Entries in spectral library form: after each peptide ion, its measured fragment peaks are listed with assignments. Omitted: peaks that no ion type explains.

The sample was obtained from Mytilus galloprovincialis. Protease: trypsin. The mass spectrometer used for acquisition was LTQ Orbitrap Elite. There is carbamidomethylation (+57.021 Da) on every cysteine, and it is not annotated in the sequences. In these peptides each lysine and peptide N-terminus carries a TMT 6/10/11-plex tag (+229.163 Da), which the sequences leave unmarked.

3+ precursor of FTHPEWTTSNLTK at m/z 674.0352
- MZ=110.071|INT=0.19 [immonium H]
- MZ=159.091|INT=0.15 [immonium W]
- MZ=230.170|INT=1.00 [whole tag]
- MZ=376.275|INT=0.33 [y1]
- MZ=377.237|INT=0.11 [b1]
- MZ=450.294|INT=0.07 [a2]
- MZ=477.323|INT=0.43 [y2]
- MZ=478.287|INT=0.47 [b2]
- MZ=587.350|INT=0.31 [a3]
- MZ=590.405|INT=0.20 [y3]
- MZ=615.345|INT=0.93 [b3]
- MZ=704.451|INT=0.14 [y4]
- MZ=791.483|INT=0.30 [y5]
- MZ=841.441|INT=0.13 [b5]
- MZ=892.530|INT=0.19 [y6]
- MZ=993.576|INT=0.12 [y7]
Assignment confidence: firm

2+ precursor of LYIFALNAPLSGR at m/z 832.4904
- MZ=120.081|INT=0.07 [immonium F]
- MZ=175.119|INT=0.12 [y1]
- MZ=230.171|INT=1.00 [whole tag]
- MZ=277.155|INT=0.10 [internal YI]
- MZ=298.177|INT=0.08 [internal PLS]
- MZ=302.146|INT=0.10 [y3-17]
- MZ=315.260|INT=0.39 [a1]
- MZ=332.198|INT=0.10 [internal IFA]
- MZ=343.255|INT=0.55 [b1]
- MZ=478.324|INT=0.08 [a2]
- MZ=495.261|INT=0.08 [internal YIFA]
- MZ=506.318|INT=0.66 [b2]
- MZ=512.284|INT=0.18 [y5-17]
- MZ=529.310|INT=0.25 [y5]
- MZ=591.409|INT=0.08 [a3]
- MZ=600.349|INT=0.15 [y6]
- MZ=619.404|INT=0.42 [b3]
- MZ=714.392|INT=0.07 [y7]
- MZ=766.472|INT=0.43 [b4]
- MZ=827.474|INT=0.18 [y8]
- MZ=837.509|INT=0.57 [b5]
- MZ=898.512|INT=0.30 [y9]
- MZ=950.596|INT=0.25 [b6]
- MZ=1045.581|INT=0.61 [y10]
- MZ=1064.634|INT=0.20 [b7]
- MZ=1135.669|INT=0.14 [b8]
- MZ=1158.664|INT=0.39 [y11]
- MZ=1321.730|INT=0.96 [y12]
Assignment confidence: firm

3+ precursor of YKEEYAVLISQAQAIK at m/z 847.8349
- MZ=136.076|INT=0.11 [immonium Y]
- MZ=230.170|INT=0.90 [whole tag]
- MZ=376.275|INT=0.69 [y1]
- MZ=489.359|INT=0.32 [y2]
- MZ=560.397|INT=0.27 [y3]
- MZ=688.457|INT=0.23 [y4]
- MZ=759.495|INT=0.43 [y5]
- MZ=887.554|INT=0.09 [y6]
- MZ=974.583|INT=0.40 [y7]
- MZ=1008.571|INT=0.23 [b4]
- MZ=1087.662|INT=0.14 [y8]
- MZ=1171.639|INT=0.11 [b5]
- MZ=1172.633|INT=0.12 [b5 iso1]
- MZ=1242.679|INT=1.00 [b6]
- MZ=1341.744|INT=0.37 [b7]
- MZ=1454.816|INT=0.20 [b8]
Assignment confidence: firm

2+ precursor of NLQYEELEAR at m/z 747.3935
- MZ=102.055|INT=0.18 [immonium E]
- MZ=136.076|INT=0.19 [immonium Y]
- MZ=158.093|INT=0.31 [y1-17]
- MZ=175.119|INT=0.69 [y1]
- MZ=229.130|INT=0.15 [y2-17]
- MZ=230.171|INT=0.93 [whole tag]
- MZ=246.157|INT=0.47 [y2]
- MZ=316.219|INT=0.19 [a1]
- MZ=344.215|INT=0.40 [b1]
- MZ=429.304|INT=0.18 [a2]
- MZ=457.298|INT=0.23 [b2]
- MZ=488.285|INT=0.20 [y4]
- MZ=585.358|INT=0.50 [b3]
- MZ=617.328|INT=0.14 [y5]
- MZ=877.460|INT=0.29 [b5]
- MZ=909.432|INT=0.23 [y7]
- MZ=978.506|INT=0.22 [a6]
- MZ=1006.503|INT=1.00 [b6]
Assignment confidence: firm

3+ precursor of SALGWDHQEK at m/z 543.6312
- MZ=110.071|INT=0.88 [immonium H]
- MZ=159.092|INT=0.13 [immonium W]
- MZ=230.170|INT=1.00 [whole tag]
- MZ=376.277|INT=0.32 [y1]
- MZ=473.328|INT=0.15 [a3]
- MZ=505.320|INT=0.18 [y2]
- MZ=558.344|INT=0.15 [b4]
- MZ=633.377|INT=0.25 [y3]
- MZ=859.454|INT=0.43 [b6]
Assignment confidence: firm

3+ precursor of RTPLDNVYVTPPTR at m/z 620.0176
- MZ=136.076|INT=0.66 [immonium Y]
- MZ=175.119|INT=0.41 [y1]
- MZ=230.170|INT=0.69 [whole tag]
- MZ=356.194|INT=0.23 [y3-17]
- MZ=373.219|INT=0.24 [y3]
- MZ=406.745|INT=0.13 [b5^2]
- MZ=453.245|INT=0.57 [y4-17]
- MZ=470.269|INT=0.83 [y4]
- MZ=571.320|INT=0.64 [y5]
- MZ=670.388|INT=0.82 [y6]
- MZ=680.426|INT=0.11 [b4-17]
- MZ=795.456|INT=0.47 [b5-17]
- MZ=812.484|INT=0.57 [b5]
- MZ=833.453|INT=1.00 [y7]
- MZ=909.498|INT=0.40 [b6-17]
- MZ=926.527|INT=0.58 [b6]
- MZ=932.521|INT=0.15 [y8]
- MZ=997.599|INT=0.58 [a7]
- MZ=1025.598|INT=0.18 [b7]
- MZ=1046.565|INT=0.40 [y9]
- MZ=1188.651|INT=0.11 [b8]
Assignment confidence: firm